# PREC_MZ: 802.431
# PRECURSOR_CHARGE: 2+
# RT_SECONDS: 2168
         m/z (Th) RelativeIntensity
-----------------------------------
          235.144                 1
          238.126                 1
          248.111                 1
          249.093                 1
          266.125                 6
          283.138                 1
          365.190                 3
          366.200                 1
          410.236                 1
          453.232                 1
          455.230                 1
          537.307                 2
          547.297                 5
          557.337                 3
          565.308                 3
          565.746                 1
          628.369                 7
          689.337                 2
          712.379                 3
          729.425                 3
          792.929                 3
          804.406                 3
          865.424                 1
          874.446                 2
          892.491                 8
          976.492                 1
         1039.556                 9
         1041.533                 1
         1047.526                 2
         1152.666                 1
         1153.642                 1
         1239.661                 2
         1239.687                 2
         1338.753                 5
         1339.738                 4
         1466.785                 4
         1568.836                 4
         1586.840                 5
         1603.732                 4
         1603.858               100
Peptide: HQVSIFYTAPTALR
Match probability: 99%
Modifications: none
Intensity explained: 79%
Cleavages seen: 8 of 13
Source protein: Acetyl-coenzyme A synthetase (acsA, Q9A2I0)
Location: 348-361
Organism: Caulobacter vibrioides
Precursor neutral mass: 1602.847 Da
Order taken from the database: S4-I5, P10-R14
Identified fragments:
1603.858 precursor
1039.556 y9
892.491 y8
628.369 y6
266.125 b2
547.297 b5-H2O
1338.753 y12
1466.785 y13
712.379 b6
565.308 b5
729.425 y7
365.190 b3
557.337 y5
1239.661 y11
1047.526 b9
248.111 b2-H2O
976.492 b8
238.126 a2

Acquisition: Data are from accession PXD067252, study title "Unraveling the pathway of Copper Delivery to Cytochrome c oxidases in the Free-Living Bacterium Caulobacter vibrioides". The specimen is from Caulobacter vibrioides NA1000. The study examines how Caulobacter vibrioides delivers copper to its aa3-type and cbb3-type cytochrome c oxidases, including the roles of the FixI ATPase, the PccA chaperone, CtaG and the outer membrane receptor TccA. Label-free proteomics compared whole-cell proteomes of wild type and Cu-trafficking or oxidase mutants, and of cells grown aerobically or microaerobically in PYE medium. Experimental condition: strain: NA1000; material: whole cells. The peptides result from digestion with trypsin. Instrument for these spectra: timsTOF Pro.